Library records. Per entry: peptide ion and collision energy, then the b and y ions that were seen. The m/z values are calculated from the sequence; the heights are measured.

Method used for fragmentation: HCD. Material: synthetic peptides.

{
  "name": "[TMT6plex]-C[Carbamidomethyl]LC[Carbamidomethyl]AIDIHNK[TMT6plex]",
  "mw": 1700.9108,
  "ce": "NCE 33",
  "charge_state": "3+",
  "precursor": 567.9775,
  "ions": [[314.19, 77, "y3++"], [370.73, 30, "y4++"], [376.28, 26, "y1"], [390.20, 8, "b1"], [428.25, 4, "y5++"], [484.79, 1, "y6++"], [490.32, 90, "y2"], [503.28, 12, "b2"], [520.31, 2, "y7++"], [606.81, 7, "b8++"], [627.38, 41, "y3"], [656.87, 2, "y9++"], [663.32, 19, "b3"], [663.83, 5, "b9++"], [734.35, 40, "b4"], [740.46, 7, "y4"], [847.44, 16, "b5"], [855.49, 12, "y5"], [962.46, 100, "b6"], [968.57, 1, "y6"], [1075.55, 24, "b7"]]
}

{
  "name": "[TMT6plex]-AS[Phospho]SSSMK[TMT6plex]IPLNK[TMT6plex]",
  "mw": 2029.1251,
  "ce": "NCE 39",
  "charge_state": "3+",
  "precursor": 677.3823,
  "ions": [[301.21, 24, "b1"], [350.73, 4, "y4++"], [376.28, 39, "y1"], [468.21, 2, "b2"], [490.32, 30, "y2"], [585.90, 4, "y6++"], [609.30, 11, "b7++"], [665.85, 6, "b8++"], [694.94, 3, "y8++"], [700.46, 100, "y4"], [738.45, 4, "y9++"], [781.97, 5, "y10++"], [813.54, 10, "y5"]]
}

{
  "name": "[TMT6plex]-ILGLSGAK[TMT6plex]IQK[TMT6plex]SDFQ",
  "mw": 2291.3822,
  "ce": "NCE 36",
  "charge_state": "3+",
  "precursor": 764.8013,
  "ions": [[147.08, 9, "y1"], [294.14, 3, "y2"], [343.25, 100, "b1"], [456.34, 48, "b2"], [513.36, 33, "b3"], [599.90, 42, "b8++"], [626.44, 27, "b4"], [656.44, 24, "b9++"], [713.48, 12, "b5"], [720.47, 21, "b10++"], [726.43, 9, "y8++"], [761.95, 9, "y9++"], [770.50, 9, "b6"], [790.46, 15, "y10++"], [833.98, 18, "y11++"], [841.53, 9, "b7"], [853.46, 21, "y5"], [890.52, 9, "y12++"], [919.03, 45, "y13++"], [975.57, 85, "y14++"], [981.52, 21, "y6"], [1000.13, 6, "b13++"], [1094.60, 18, "y7"], [1198.79, 6, "b8"]]
}

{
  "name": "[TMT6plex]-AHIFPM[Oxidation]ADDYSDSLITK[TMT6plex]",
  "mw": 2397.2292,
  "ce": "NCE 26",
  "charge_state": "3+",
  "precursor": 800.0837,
  "ions": [[349.71, 3, "b4++"], [376.28, 28, "y1"], [438.27, 9, "b2"], [471.76, 12, "b6++"], [477.32, 100, "y2"], [507.28, 8, "b7++"], [551.35, 23, "b3"], [564.79, 13, "b8++"], [578.33, 2, "y8++"], [590.41, 86, "y3"], [622.30, 37, "b9++"], [698.42, 60, "b4"], [703.49, 19, "y4"], [703.83, 18, "b10++"], [747.35, 14, "b11++"], [790.52, 21, "y5"], [804.86, 34, "b12++"], [848.38, 45, "b13++"], [850.92, 29, "y13++"], [904.92, 23, "b14++"], [905.55, 13, "y6"], [961.46, 15, "b15++"], [992.58, 19, "y7"], [1011.99, 3, "b16++"], [1013.54, 2, "b7"], [1155.65, 5, "y8"], [1270.67, 3, "y9"], [1385.70, 2, "y10"]]
}

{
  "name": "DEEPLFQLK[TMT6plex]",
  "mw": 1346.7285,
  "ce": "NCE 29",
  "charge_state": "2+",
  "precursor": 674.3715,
  "ions": [[245.08, 25, "b2"], [374.12, 14, "b3"], [376.28, 43, "y1"], [382.75, 5, "y4++"], [471.17, 8, "b4"], [487.82, 100, "y6++"], [489.36, 47, "y2"], [584.26, 8, "b5"], [617.42, 58, "y3"], [731.32, 5, "b6"], [764.49, 55, "y4"], [877.57, 9, "y5"], [974.62, 31, "y6"]]
}